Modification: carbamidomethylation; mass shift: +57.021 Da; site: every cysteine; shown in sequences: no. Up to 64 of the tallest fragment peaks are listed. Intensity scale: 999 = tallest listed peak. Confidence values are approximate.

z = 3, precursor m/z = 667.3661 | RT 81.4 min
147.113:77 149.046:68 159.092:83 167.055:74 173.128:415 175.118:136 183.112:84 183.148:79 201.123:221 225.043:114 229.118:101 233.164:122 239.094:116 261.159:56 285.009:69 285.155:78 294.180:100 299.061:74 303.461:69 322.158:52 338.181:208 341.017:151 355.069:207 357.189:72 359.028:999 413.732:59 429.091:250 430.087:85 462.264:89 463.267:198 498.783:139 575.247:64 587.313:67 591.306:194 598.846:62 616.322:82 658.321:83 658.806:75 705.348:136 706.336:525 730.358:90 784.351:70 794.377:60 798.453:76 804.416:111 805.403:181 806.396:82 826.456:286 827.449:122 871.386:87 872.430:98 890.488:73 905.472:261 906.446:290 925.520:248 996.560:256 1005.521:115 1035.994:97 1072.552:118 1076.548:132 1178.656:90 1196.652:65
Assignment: YRPQAPIVAVTVNESISR
Probability: 99%
Other possibilities: none found
Molecular formula: C88H146N26O27
Precursor mass error: -4.3 ppm
Bonds covered: 11 of 17
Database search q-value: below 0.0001
From protein: Pyruvate kinase (BATR1942_12375, A0ABM5M011)
Protein positions: 392-409
Protein's organism: Bacillus atrophaeus
Measured neutral mass: 1999.076 Da
Order not shown by the fragments: Y1-A5, S15-S17
Fragment annotation:
147.113 77 n/a
149.046 68 n/a
159.092 83 n/a
167.055 74 n/a
173.128 415 n/a
175.118 136 y1
183.112 84 n/a
183.148 79 n/a
201.123 221 n/a
225.043 114 n/a
229.118 101 n/a
233.164 122 n/a
239.094 116 n/a
261.159 56 n/a
285.009 69 n/a
285.155 78 n/a
294.180 100 n/a
299.061 74 n/a
303.461 69 n/a
322.158 52 n/a
338.181 208 n/a
341.017 151 n/a
355.069 207 n/a
357.189 72 b6(2+)
359.028 999 n/a
413.732 59 b7(2+)
429.091 250 n/a
430.087 85 n/a
462.264 89 y4
463.267 198 b8(2+)
498.783 139 b9(2+)
575.247 64 n/a
587.313 67 n/a
591.306 194 y5
598.846 62 b11(2+)
616.322 82 b5
658.321 83 n/a
658.806 75 n/a
705.348 136 y6
706.336 525 n/a
730.358 90 n/a
784.351 70 n/a
794.377 60 n/a
798.453 76 n/a
804.416 111 y7
805.403 181 n/a
806.396 82 n/a
826.456 286 b7
827.449 122 n/a
871.386 87 n/a
872.430 98 n/a
890.488 73 n/a
905.472 261 y8
906.446 290 n/a
925.520 248 b8
996.560 256 b9
1005.521 115 n/a
1035.994 97 n/a
1072.552 118 n/a
1076.548 132 n/a
1178.656 90 b11-H2O
1196.652 65 n/a

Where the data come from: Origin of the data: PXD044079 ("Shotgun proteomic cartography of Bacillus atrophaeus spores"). Sample organism: Bacillus atrophaeus ATCC 9372. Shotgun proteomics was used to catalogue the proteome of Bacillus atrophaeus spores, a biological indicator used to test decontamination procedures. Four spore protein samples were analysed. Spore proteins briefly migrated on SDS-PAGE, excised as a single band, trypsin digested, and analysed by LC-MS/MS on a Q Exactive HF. Sample conditions: strain: ATCC 9372; material: spores; extract: SDS-PAGE single band, trypsin digest. Cleavage enzyme: trypsin. The peptides were measured on Q Exactive HF.